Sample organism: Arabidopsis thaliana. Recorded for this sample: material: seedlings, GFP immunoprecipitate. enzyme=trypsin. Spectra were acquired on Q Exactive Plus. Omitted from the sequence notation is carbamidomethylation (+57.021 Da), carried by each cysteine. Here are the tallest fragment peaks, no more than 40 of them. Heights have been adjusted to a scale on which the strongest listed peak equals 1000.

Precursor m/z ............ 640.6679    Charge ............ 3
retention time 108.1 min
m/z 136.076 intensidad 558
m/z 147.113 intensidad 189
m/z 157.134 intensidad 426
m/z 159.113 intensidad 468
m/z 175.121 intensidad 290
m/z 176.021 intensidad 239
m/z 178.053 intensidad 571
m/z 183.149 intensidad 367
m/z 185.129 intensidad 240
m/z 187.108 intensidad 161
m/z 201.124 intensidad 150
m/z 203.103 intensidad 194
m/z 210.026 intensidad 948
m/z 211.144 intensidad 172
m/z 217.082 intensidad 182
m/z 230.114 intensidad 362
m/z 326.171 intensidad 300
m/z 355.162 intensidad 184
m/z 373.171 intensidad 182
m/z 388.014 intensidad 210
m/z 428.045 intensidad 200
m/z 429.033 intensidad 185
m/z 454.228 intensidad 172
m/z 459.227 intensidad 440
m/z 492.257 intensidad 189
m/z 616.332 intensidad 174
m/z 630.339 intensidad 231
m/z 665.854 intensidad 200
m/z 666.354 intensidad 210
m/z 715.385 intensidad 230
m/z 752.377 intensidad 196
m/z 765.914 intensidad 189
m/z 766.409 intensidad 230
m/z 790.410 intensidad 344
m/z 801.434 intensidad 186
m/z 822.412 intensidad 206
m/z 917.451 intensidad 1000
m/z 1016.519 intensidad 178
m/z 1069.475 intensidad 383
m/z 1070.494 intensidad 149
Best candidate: AITQYVEVVPQMEKER
Estimated probability: 90%
Mods: none
Molecular formula: C84H138N22O27S
Theoretical neutral mass: 1918.9822 Da
Precursor mass error: -0.2 ppm
Explained intensity: 27%
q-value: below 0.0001
Peaks accounted for: 175.121 (y1), 917.451 (y7), 459.227 (y7^2), 1016.519 (y8), 185.129 (b2), 157.134 (a2), 136.076 (imm(Y))